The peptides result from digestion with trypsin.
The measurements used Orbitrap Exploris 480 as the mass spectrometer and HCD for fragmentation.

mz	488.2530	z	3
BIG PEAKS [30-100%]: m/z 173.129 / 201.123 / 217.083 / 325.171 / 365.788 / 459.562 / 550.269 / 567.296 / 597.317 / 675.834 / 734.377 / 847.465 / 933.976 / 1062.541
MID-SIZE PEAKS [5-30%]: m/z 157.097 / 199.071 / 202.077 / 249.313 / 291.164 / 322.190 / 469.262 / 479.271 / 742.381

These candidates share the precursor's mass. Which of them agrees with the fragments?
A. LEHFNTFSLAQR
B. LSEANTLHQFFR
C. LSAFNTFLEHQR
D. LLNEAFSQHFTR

Best fit: B

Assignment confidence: high
Marked peaks: a2 = 173.129, internal SE-H2O = 199.071, b2 = 201.123, internal SE = 217.083, y2 = 322.190, y3 = 469.262, y9^2 = 567.296, y4 = 597.317, y5 = 734.377, y6 = 847.465, y8 = 1062.541